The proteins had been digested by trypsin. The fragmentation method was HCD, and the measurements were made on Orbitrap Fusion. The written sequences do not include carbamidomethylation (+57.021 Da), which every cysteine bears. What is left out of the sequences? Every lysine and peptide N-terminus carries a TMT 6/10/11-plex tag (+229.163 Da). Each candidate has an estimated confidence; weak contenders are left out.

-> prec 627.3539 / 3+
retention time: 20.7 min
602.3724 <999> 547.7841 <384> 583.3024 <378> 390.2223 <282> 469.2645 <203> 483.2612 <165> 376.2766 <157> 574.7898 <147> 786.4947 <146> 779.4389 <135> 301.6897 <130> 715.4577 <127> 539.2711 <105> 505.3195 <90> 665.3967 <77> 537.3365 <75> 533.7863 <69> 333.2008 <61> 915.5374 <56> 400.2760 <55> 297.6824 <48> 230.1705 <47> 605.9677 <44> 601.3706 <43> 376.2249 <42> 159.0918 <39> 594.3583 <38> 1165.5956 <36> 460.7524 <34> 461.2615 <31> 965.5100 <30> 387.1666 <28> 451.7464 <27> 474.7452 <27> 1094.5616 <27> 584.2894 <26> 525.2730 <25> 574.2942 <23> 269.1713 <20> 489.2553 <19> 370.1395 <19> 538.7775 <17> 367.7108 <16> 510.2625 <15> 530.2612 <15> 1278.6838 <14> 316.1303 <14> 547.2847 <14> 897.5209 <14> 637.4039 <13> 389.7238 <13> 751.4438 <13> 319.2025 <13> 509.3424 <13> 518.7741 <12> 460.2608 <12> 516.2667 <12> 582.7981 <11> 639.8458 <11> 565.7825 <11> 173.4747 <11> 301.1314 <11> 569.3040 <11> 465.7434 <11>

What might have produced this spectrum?
AVHGANWEALPEK, probability 99%

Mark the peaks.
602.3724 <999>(y3) 547.7841 <384>(b8^2) 583.3024 <378>(b9^2) 390.2223 <282>(b6^2) 469.2645 <203>(n/a) 483.2612 <165>(b7^2) 376.2766 <157>(y1) 574.7898 <147>(b9-NH3^2) 786.4947 <146>(y5) 779.4389 <135>(b6) 301.6897 <130>(y3^2) 715.4577 <127>(y4) 539.2711 <105>(b8-NH3^2) 505.3195 <90>(y2) 665.3967 <77>(b5) 537.3365 <75>(b3) 533.7863 <69>(n/a) 333.2008 <61>(b5^2) 915.5374 <56>(y6) 400.2760 <55>(b2) 297.6824 <48>(b4^2) 230.1705 <47>(intact tag) 605.9677 <44>(n/a) 601.3706 <43>(n/a) 376.2249 <42>(n/a) 159.0918 <39>(imm(W)) 594.3583 <38>(b4) 1165.5956 <36>(b9) 460.7524 <34>(n/a) 461.2615 <31>(n/a) 965.5100 <30>(b7) 387.1666 <28>(internal WEA) 451.7464 <27>(n/a) 474.7452 <27>(b7-NH3^2) 1094.5616 <27>(b8) 584.2894 <26>(n/a) 525.2730 <25>(n/a) 574.2942 <23>(b9-H2O^2) 269.1713 <20>(b3^2) 489.2553 <19>(n/a) 370.1395 <19>(n/a) 538.7775 <17>(b8-H2O^2) 367.7108 <16>(n/a) 510.2625 <15>(n/a) 530.2612 <15>(n/a) 1278.6838 <14>(b10) 316.1303 <14>(internal WE) 547.2847 <14>(n/a) 897.5209 <14>(y6-H2O) 637.4039 <13>(a5) 389.7238 <13>(n/a) 751.4438 <13>(a6) 319.2025 <13>(n/a) 509.3424 <13>(a3) 518.7741 <12>(n/a) 460.2608 <12>(n/a) 516.2667 <12>(n/a) 582.7981 <11>(n/a) 639.8458 <11>(b10^2) 565.7825 <11>(n/a) 173.4747 <11>(n/a) 301.1314 <11>(internal NW) 569.3040 <11>(n/a) 465.7434 <11>(n/a)

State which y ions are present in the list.
y1, y2, y3, y4, y5 and y6.

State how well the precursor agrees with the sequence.
The error is +2.2 ppm relative to the theoretical m/z of 627.3525.